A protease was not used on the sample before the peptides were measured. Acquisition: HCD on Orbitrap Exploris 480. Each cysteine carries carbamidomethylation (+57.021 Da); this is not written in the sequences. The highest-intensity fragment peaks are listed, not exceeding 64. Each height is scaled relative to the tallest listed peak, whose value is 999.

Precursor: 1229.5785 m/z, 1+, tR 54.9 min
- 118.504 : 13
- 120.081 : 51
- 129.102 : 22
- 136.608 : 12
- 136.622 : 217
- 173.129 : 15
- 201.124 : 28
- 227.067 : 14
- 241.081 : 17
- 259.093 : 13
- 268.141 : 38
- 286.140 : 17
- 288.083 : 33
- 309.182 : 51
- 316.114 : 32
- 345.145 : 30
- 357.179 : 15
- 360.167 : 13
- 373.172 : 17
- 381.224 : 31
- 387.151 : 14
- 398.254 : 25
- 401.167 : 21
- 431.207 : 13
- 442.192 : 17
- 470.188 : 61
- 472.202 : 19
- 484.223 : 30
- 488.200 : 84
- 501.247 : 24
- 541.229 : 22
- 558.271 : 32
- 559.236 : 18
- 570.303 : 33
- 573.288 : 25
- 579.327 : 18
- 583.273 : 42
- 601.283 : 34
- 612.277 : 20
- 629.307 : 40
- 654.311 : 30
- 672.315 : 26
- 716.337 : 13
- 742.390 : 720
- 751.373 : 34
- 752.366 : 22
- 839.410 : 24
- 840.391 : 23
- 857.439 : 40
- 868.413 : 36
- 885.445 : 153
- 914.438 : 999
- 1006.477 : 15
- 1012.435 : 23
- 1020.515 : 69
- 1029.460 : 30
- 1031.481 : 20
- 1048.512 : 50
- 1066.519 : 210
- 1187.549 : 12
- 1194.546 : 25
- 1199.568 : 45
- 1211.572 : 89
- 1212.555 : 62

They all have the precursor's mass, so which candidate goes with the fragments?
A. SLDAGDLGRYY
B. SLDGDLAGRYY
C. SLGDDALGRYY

B.

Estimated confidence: almost certain, 99%
Assignments: {"y2": 345.145, "y3": 501.247, "y4": 558.271, "y5": 629.307, "y6": 742.390, "y8": 914.438, "y9": 1029.460, "b2": 201.124, "b4": 373.172, "b5": 488.200, "b6": 601.283, "b7": 672.315, "b9": 885.445, "b10": 1048.512, "y5-NH3": 612.277, "y7-H2O": 839.410, "y7-NH3": 840.391, "y9-NH3": 1012.435, "b5-H2O": 470.188, "b6-H2O": 583.273, "b7-H2O": 654.311, "b9-NH3": 868.413, "b10-NH3": 1031.481, "a2": 173.129, "a6": 573.288, "a10": 1020.515, "p-H2O": 1211.572, "p-NH3": 1212.555, "internal-LDG": 286.140, "internal-DGD": 288.083, "internal-GDLA": 357.179, "internal-LAGR": 398.254, "internal-LDGD": 401.167}